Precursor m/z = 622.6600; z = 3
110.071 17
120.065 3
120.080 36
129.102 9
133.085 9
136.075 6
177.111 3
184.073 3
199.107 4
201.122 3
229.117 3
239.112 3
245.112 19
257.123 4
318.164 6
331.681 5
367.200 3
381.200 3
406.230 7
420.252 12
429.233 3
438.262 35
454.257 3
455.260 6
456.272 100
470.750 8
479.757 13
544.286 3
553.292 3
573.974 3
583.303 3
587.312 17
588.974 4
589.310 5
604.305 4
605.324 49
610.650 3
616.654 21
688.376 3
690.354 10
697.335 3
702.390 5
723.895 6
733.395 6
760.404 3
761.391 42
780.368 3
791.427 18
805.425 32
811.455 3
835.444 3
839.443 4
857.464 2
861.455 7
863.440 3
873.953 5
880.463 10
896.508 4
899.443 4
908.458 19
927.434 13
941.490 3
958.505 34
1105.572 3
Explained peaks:
y1 +T	120.065
y2 +H	257.123
y6	760.404
y7 +T	861.455
y8 +P	958.505
y8 2+	479.757
y9 +F	1105.572
y9 2+	553.292
b6	690.354
b7 +A	761.391
b7 2+	381.200
b8 +F	908.458
b12 2+	688.376
b13 2+ +A	723.895
b14 2+ +Y	805.425
b15 2+ +H	873.953
y2-H2O	239.112
y8-H2O 2+	470.750
y9-H2O 2+	544.286
a7	733.395
a8	880.463
precursor-H2O 3+	616.654
internal PT	199.107
internal PTLRAY	702.390
imm H	110.071
imm F	120.080
imm Y	136.075
Top hit: EGRSFLAFPTLRAYHT, probability 99%
Molecular formula: C86H128N24O23 | Calculated monoisotopic mass: 1864.9584 Da | Error: -0.1 ppm | Intensity explained: 45% | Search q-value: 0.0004 | Protein's organism: Homo sapiens

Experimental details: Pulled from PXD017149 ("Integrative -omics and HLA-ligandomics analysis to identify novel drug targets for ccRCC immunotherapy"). This sample is of Homo sapiens origin. Peptides analyzed as is, no protease digest. Spectra from LTQ Orbitrap, fragmentation method HCD.